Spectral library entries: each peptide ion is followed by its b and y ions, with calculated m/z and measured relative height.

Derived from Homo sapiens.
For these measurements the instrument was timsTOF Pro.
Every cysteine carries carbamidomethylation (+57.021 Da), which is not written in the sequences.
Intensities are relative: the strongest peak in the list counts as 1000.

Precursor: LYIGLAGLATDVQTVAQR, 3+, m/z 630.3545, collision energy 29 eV
<peaks>
(237.145,475) y(4)++
(277.155,435) b(2)+
(303.178,624) y(2)+
(351.698,322) y(6)++
(374.215,643) y(3)+
(390.239,569) b(3)+
(401.233,521) y(7)++
(447.260,616) b(4)+
(473.283,941) y(4)+
(509.270,310) y(9)++
(544.788,467) y(10)++
(560.344,1000) b(5)+
(574.331,408) y(5)+
(601.330,224) y(11)++
(629.841,439) y(12)++
(631.381,169) b(6)+
(665.360,490) y(13)++
(688.403,384) b(7)+
(702.389,859) y(6)+
(721.902,431) y(14)++
(750.412,278) y(15)++
(801.458,639) y(7)+
(801.487,475) b(8)+
(806.954,357) y(16)++
(872.524,416) b(9)+
(888.486,392) y(17)++
(916.485,690) y(8)+
(973.572,345) b(10)+
(1017.532,353) y(9)+
(1088.569,376) y(10)+
(1088.599,337) b(11)+
(1187.667,106) b(12)+
(1201.654,412) y(11)+
(1329.712,86) y(13)+
</peaks>

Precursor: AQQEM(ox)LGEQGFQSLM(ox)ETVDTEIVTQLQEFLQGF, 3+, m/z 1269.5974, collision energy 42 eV
<peaks>
(328.162,767) b(3)+
(351.166,93) y(3)+
(464.250,674) y(4)+
(604.240,411) b(5)+
(611.319,1000) y(5)+
(717.324,457) b(6)+
(740.361,558) y(6)+
(774.345,589) b(7)+
(868.420,837) y(7)+
(903.388,473) b(8)+
(981.504,341) y(8)+
(1031.446,481) b(9)+
(1109.563,566) y(9)+
(1210.610,403) y(10)+
(1235.536,434) b(11)+
(1309.679,829) y(11)+
(1551.805,318) y(13)+
</peaks>

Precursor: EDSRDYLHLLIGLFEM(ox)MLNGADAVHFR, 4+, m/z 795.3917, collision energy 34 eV
<peaks>
(322.187,269) y(2)+
(459.246,305) y(3)+
(493.744,262) y(9)++
(508.725,282) b(8)++
(550.286,259) y(10)++
(558.315,328) y(4)+
(565.267,748) b(9)++
(603.237,197) b(5)+
(615.806,518) y(11)++
(621.809,1000) b(10)++
(629.352,338) y(5)+
(678.351,292) b(11)++
(706.862,256) b(12)++
(744.379,200) y(6)+
(753.845,243) y(13)++
(763.404,308) b(13)++
(815.416,36) y(7)+
(836.938,456) b(14)++
(872.437,108) y(8)+
(879.384,154) b(7)+
(901.460,272) b(15)++
(912.432,367) y(16)++
(968.974,459) y(17)++
(974.977,207) b(16)++
(986.480,295) y(9)+
(1016.443,134) b(8)+
(1025.516,262) y(18)++
(1097.040,275) b(18)++
</peaks>

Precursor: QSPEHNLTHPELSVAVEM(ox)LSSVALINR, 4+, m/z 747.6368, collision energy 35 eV
<peaks>
(402.246,358) y(3)+
(442.193,138) b(4)+
(515.330,465) y(4)+
(522.747,434) b(9)++
(586.367,812) y(5)+
(685.436,710) y(6)+
(692.336,679) b(12)++
(772.468,409) y(7)+
(820.905,1000) b(15)++
(859.479,478) y(16)++
(859.500,874) y(8)+
(870.439,516) b(16)++
(934.961,509) b(17)++
(972.584,579) y(9)+
</peaks>

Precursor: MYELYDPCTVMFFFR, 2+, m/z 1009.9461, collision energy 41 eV
<peaks>
(322.187,852) y(2)+
(424.154,680) b(3)+
(469.256,883) y(3)+
(537.238,844) b(4)+
(616.324,500) y(4)+
(700.301,203) b(5)+
(747.365,805) y(5)+
(815.328,1000) b(6)+
(1107.511,672) y(8)+
(1204.564,555) y(9)+
(1319.591,359) y(10)+
(1482.654,664) y(11)+
</peaks>

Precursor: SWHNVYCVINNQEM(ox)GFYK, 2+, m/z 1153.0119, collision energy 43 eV
<peaks>
(457.245,810) y(3)+
(525.220,680) b(4)+
(624.289,570) b(5)+
(661.301,520) y(5)+
(787.352,920) b(6)+
(790.344,980) y(6)+
(1032.446,350) y(8)+
(1146.488,980) y(9)+
(1159.535,1000) b(9)+
</peaks>

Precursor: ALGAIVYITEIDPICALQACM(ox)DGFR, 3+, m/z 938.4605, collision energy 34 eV
<peaks>
(313.187,584) b(4)+
(379.209,503) y(3)+
(426.271,1000) b(5)+
(494.236,428) y(4)+
(525.340,311) b(6)+
(557.244,571) y(9)++
(641.271,404) y(5)+
(672.778,565) y(11)++
(688.403,441) b(7)+
(777.847,553) y(13)++
(801.302,323) y(6)+
(801.487,397) b(8)+
(835.360,764) y(14)++
(872.339,478) y(7)+
(891.902,379) y(15)++
(902.535,335) b(9)+
(956.424,267) y(16)++
(1000.398,118) y(8)+
(1006.947,509) y(17)++
(1063.489,559) y(18)++
(1113.482,335) y(9)+
(1144.661,304) b(11)+
(1145.021,491) y(19)++
(1184.519,478) y(10)+
(1251.097,665) y(21)++
(1259.688,68) b(12)+
</peaks>